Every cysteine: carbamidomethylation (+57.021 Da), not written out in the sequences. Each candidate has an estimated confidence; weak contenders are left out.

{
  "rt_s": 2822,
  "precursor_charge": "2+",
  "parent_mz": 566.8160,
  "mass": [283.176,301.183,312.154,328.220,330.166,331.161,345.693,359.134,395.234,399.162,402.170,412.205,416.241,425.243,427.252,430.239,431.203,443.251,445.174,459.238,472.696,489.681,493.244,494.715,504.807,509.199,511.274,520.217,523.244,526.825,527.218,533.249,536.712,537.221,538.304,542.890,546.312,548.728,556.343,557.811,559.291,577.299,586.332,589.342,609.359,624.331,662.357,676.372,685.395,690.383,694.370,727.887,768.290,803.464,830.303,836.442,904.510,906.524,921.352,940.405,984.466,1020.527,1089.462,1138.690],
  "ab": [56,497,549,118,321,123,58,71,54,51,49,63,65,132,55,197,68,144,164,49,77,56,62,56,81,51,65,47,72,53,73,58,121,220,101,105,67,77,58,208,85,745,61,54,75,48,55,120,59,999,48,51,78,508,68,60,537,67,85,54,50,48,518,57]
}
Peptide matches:
* DLTLIFEPGK | high, 99%
Modifications: none
Elemental formula: C53H85N11O16
Monoisotopic mass: 1131.6176 Da
Share of listed intensity explained: 54%
Cleavages seen: 5 of 9
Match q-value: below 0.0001
Protein match: Diaminopimelate decarboxylase (lysA, A0A1M5PYZ0)
Residues the ladder does not order: D1-L2, F6-E7, P8-K10
Ion assignments: 283.176 (y3-H2O), 301.183 (y3), 312.154 (b3-H2O), 330.166 (b3), 345.693 (y6++), 425.243 (b4-H2O), 443.251 (b4), 556.343 (b5), 557.811 (p-H2O++), 559.291 (y5-H2O), 577.299 (y5), 685.395 (b6-H2O), 690.383 (y6), 803.464 (y7), 904.510 (y8)

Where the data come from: Sample organism: Flavobacterium johnsoniae. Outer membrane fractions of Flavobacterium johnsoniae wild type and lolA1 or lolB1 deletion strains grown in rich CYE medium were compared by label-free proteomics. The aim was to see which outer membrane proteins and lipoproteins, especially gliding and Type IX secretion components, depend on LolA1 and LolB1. The digesting enzyme was trypsin. The instrument was timsTOF Pro.